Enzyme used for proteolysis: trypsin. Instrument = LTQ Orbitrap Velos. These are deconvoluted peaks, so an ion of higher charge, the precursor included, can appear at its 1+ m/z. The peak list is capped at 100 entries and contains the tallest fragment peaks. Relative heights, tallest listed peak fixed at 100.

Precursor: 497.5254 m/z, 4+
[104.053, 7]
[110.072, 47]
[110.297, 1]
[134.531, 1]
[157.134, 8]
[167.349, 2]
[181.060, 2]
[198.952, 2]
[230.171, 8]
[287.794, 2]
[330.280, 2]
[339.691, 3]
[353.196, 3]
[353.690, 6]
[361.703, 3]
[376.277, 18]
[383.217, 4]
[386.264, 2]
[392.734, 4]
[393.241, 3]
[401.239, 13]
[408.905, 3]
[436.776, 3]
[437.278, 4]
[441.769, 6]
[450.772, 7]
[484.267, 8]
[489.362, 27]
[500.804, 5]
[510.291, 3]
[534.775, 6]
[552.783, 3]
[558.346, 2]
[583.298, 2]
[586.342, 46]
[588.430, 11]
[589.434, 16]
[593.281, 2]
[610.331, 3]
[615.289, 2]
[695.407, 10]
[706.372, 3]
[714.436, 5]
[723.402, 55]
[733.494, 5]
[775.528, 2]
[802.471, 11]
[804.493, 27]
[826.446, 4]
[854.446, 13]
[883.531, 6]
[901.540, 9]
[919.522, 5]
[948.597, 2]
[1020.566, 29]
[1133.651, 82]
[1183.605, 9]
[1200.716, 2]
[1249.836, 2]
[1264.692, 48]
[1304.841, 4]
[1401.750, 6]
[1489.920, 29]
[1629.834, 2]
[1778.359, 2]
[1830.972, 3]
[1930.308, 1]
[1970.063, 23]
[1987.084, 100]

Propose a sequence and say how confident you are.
{"(tmt)-ELNHMLTDTGNRK(tmt)": "99%"}

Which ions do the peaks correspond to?
M immonium (104.053); H immonium (110.072); cleaved tag (230.171); b(4)-H2O++ (353.196); b(4)-NH3++ (353.690); y(1) (376.277); b(6)++ (484.267); a(3) (558.346); b(8)-H2O++ (583.298); b(3) (586.342); a(4) (695.407); b(4)-NH3 (706.372); b(4) (723.402); y(5) (804.493); a(5) (826.446); b(5) (854.446); y(6) (919.522); y(7) (1020.566); y(8) (1133.651); b(8) (1183.605); y(9) (1264.692); y(10) (1401.750); p (1987.084)

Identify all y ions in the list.
y1, y5, y6, y7, y8, y9 and y10.